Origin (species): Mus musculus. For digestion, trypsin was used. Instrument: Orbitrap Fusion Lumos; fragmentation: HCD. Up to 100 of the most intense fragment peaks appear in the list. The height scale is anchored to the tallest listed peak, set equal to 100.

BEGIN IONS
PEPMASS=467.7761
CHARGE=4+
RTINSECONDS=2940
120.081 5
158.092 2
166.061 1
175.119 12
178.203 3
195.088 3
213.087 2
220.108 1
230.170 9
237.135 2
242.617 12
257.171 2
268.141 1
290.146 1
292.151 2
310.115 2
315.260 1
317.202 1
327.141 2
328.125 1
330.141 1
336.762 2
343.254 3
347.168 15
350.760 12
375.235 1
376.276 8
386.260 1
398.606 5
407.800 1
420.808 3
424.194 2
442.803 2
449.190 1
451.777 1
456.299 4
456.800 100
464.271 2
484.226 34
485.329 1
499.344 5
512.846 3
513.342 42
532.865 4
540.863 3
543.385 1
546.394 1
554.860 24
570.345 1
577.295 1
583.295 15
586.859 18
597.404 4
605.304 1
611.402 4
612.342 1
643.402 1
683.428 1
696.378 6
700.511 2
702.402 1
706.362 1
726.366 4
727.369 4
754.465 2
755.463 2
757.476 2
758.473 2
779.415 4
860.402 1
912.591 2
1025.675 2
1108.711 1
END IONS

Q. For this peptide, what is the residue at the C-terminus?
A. It is arginine (R).

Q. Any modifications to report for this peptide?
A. Yes, it bears a TMT 6/10/11-plex tag on the N-terminus, a TMT 6/10/11-plex tag on K2 and oxidation on M6.

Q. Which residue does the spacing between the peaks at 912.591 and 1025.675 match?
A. Peak-to-peak difference 113.084; matches leucine or isoleucine (L/I), residue mass 113.084.

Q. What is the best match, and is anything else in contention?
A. [TMT6plex]-LK[TMT6plex]PDIM[Oxidation]IVHGDR (very strong, 99%)

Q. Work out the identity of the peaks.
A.
m/z 158.092: y1-NH3+
m/z 175.119: y1+
m/z 195.088: int. HG
m/z 213.087: int. PD
m/z 230.170: cleaved tag
m/z 237.135: int. VH
m/z 242.617: y4++
m/z 290.146: y2+
m/z 292.151: y5++
m/z 310.115: int. HGD
m/z 315.260: a1+
m/z 330.141: y3-NH3+
m/z 343.254: b1+
m/z 347.168: y3+
m/z 350.760: b2++
m/z 451.777: precursor-CH4SO++++
m/z 456.800: b4++
m/z 484.226: y4+
m/z 513.342: b5++
m/z 570.345: int. K[TMT6plex]PD
m/z 583.295: y5+
m/z 586.859: b6++
m/z 643.402: b7++
m/z 683.428: int. K[TMT6plex]PDI
m/z 696.378: y6+
m/z 700.511: b2+
m/z 779.415: y7-CH4SO+
m/z 912.591: b4+
m/z 1025.675: b5+
m/z 1108.711: b6-CH4SO+